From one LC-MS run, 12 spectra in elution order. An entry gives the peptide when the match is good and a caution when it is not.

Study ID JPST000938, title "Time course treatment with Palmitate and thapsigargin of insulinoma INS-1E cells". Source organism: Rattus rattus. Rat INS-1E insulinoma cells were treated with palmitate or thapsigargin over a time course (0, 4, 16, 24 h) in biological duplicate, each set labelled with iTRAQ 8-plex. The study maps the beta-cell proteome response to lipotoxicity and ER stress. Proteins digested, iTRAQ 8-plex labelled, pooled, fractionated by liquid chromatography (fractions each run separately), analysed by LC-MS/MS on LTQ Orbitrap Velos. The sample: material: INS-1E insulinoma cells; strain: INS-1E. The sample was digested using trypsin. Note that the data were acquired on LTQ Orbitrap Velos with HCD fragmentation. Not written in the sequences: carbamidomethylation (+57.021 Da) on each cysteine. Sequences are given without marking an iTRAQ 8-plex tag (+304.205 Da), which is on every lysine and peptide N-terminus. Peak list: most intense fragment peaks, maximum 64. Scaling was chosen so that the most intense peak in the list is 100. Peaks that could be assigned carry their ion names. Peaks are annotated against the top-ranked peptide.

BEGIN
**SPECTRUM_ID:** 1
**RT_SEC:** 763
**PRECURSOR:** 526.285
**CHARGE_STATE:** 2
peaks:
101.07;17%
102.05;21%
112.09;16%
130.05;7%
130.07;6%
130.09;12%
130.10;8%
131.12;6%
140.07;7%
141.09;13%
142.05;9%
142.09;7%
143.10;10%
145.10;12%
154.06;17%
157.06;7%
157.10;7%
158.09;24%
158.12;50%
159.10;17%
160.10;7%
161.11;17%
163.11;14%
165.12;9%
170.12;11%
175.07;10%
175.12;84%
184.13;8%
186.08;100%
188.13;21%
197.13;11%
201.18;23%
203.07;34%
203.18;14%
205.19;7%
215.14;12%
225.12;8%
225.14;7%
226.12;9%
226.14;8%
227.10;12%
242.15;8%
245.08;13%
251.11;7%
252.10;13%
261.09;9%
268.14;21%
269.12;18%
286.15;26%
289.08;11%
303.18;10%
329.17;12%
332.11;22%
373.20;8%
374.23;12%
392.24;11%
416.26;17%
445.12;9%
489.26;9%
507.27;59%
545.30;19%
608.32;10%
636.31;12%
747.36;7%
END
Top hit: no reliable match

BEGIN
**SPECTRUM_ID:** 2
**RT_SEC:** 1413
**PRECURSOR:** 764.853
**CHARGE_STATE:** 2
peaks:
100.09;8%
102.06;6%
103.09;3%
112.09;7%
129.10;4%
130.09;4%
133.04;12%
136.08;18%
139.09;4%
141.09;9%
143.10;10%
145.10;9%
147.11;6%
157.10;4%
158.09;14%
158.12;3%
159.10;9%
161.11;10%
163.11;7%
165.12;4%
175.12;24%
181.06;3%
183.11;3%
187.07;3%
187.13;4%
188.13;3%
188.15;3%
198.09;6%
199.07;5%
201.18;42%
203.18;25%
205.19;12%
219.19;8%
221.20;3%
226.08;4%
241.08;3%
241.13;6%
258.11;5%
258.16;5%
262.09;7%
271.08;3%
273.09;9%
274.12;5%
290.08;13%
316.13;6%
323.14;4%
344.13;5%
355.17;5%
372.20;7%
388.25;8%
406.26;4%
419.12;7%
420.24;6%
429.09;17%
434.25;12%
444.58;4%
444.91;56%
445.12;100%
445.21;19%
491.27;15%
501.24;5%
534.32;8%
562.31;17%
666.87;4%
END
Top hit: no reliable match

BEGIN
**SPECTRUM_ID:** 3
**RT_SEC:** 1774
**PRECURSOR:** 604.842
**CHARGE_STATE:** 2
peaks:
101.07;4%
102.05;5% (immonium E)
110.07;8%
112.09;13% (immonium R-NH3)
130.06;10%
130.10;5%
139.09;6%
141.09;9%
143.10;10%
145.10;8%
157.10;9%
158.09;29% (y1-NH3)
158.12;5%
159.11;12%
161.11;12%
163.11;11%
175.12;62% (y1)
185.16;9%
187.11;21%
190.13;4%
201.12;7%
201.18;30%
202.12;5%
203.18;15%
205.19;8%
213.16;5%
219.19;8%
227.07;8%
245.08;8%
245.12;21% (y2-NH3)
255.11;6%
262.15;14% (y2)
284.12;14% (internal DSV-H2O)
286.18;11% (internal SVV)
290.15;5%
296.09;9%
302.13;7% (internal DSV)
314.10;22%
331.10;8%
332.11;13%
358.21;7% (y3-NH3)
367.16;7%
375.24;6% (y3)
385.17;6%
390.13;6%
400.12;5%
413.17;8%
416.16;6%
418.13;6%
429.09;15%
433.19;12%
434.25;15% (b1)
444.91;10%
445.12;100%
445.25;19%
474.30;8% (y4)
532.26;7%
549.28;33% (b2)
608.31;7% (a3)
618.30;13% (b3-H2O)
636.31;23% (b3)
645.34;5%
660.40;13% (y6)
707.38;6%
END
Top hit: EDSVVLSR
Assignment confidence: 0.99
Mods: only the fixed ones | Calculated mass: 1207.6715 Da | Cleavages seen: 7 of 7

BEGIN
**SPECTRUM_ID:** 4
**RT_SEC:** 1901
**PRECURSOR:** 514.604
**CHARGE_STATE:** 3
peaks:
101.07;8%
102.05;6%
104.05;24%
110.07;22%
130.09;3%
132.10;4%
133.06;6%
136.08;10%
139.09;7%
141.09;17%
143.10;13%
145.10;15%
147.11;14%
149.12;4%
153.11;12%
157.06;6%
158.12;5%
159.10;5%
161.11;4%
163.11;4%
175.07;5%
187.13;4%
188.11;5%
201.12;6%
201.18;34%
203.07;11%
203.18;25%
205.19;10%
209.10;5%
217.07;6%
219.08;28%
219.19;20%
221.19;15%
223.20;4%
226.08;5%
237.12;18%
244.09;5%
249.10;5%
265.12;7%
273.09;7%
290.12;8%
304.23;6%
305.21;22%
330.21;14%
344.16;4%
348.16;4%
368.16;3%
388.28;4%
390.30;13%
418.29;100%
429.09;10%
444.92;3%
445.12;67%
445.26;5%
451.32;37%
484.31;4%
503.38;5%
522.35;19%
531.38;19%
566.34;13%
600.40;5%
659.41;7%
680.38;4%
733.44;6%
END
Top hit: not identified

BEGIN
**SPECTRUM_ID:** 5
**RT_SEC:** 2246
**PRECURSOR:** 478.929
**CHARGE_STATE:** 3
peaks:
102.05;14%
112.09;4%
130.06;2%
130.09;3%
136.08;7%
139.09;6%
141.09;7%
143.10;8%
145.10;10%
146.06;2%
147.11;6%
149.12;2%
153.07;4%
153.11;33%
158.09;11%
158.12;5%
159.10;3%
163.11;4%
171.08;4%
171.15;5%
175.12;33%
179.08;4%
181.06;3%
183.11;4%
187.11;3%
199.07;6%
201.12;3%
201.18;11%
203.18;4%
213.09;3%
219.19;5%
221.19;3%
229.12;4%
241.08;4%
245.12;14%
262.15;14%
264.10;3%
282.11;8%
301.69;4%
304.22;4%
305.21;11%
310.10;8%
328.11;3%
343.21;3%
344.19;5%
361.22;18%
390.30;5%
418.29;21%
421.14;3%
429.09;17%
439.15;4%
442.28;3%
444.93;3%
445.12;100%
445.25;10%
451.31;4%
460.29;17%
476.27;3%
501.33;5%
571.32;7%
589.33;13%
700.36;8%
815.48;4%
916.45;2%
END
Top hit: none found

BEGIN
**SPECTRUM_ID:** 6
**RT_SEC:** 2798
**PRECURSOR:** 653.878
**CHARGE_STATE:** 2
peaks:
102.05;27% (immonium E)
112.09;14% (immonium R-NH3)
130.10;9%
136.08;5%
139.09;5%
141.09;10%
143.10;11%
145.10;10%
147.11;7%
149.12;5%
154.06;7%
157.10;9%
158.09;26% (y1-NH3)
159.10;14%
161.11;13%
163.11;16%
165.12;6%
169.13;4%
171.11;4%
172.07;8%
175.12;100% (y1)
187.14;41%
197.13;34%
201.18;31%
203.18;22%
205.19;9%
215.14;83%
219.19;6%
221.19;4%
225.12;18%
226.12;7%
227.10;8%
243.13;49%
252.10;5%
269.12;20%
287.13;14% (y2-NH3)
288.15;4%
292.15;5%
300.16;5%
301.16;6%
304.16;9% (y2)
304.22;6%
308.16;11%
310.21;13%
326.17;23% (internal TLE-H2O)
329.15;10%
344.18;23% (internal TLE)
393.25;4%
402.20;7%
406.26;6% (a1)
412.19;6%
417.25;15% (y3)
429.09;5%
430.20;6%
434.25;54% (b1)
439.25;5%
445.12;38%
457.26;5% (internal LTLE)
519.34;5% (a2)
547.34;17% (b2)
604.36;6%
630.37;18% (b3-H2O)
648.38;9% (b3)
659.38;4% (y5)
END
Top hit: ELTLEIER
Assignment confidence: 0.90
Mods: only the fixed ones | Calculated mass: 1305.7447 Da | Cleavages seen: 6 of 7

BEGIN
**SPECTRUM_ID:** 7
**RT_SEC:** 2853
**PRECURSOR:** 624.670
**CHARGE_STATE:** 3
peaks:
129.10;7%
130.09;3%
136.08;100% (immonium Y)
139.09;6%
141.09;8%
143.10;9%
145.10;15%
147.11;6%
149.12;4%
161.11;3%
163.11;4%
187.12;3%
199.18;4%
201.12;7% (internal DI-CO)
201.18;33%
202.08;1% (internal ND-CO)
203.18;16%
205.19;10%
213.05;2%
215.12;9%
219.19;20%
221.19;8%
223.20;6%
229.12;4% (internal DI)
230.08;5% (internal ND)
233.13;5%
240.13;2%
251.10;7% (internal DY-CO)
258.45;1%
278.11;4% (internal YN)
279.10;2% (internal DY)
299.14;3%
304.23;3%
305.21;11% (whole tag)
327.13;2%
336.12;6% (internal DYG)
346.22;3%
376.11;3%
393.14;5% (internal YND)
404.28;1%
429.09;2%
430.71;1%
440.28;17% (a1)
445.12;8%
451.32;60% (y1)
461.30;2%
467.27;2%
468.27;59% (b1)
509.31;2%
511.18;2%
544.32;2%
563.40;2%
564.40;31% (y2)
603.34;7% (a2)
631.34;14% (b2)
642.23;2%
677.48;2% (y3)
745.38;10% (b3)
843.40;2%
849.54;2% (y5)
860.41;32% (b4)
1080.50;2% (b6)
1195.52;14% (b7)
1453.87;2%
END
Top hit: YYNDYGDIIK
Assignment confidence: 0.99
Mods: only the fixed ones | Calculated mass: 1870.9926 Da | Cleavages seen: 9 of 9

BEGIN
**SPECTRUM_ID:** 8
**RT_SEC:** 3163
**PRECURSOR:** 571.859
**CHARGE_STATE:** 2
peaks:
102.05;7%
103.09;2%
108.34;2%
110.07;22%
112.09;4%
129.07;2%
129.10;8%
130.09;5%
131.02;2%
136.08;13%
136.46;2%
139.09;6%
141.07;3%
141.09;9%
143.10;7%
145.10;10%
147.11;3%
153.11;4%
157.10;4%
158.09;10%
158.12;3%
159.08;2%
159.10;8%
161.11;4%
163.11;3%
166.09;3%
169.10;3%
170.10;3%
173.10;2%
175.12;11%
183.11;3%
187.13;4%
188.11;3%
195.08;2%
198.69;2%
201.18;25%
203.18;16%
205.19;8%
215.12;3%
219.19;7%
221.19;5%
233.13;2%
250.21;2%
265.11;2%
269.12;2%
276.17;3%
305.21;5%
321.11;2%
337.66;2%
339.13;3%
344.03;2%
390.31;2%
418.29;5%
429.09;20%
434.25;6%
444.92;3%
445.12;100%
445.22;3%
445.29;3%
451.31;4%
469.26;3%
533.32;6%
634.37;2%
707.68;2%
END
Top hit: none found

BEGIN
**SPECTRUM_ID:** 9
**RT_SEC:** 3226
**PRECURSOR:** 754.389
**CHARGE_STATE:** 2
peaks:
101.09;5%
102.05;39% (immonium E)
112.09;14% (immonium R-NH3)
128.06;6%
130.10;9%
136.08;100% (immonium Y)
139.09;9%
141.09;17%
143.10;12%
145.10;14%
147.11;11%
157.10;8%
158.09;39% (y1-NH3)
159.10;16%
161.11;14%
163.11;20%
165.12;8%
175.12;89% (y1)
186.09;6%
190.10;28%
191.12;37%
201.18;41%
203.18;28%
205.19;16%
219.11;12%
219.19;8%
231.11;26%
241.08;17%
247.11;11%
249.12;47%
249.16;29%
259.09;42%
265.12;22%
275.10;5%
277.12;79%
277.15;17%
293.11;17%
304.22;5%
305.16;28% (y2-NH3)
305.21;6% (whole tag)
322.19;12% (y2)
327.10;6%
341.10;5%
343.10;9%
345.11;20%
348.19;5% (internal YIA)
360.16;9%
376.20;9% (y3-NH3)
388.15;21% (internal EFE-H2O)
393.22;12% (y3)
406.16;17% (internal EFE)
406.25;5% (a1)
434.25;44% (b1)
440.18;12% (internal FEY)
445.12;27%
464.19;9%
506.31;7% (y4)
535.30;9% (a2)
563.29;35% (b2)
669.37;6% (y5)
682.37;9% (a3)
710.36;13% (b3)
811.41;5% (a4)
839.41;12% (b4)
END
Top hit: EEFEYIAFR
Assignment confidence: 0.99
Mods: only the fixed ones | Calculated mass: 1506.7661 Da | Cleavages seen: 8 of 8

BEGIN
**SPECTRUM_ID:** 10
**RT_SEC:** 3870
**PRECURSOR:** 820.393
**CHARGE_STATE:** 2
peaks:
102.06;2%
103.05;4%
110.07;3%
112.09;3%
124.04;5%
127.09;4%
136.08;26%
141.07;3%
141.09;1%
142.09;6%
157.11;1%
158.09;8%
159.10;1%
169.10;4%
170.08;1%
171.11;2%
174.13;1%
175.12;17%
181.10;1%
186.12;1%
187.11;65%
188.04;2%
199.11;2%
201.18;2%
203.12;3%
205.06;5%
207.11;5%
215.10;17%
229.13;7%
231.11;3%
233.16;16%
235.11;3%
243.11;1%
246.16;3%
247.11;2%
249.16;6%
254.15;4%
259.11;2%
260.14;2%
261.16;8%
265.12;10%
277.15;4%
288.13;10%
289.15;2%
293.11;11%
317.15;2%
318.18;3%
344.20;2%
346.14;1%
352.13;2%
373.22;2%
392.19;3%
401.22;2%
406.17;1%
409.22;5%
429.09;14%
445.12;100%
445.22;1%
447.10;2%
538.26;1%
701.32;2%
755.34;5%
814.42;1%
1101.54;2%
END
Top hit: no peptide assigned

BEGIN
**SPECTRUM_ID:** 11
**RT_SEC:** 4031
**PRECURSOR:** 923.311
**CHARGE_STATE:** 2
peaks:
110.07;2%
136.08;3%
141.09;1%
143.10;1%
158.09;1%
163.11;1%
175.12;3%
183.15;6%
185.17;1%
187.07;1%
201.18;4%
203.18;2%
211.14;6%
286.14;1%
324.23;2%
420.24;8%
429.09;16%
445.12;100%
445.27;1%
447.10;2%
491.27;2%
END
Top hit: no confident match

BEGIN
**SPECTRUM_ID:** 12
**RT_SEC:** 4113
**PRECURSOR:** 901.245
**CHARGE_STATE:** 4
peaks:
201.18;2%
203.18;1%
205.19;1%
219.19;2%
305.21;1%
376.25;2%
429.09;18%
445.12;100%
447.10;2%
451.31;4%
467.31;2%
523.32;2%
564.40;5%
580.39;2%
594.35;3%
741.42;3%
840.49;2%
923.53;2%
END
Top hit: no peptide assigned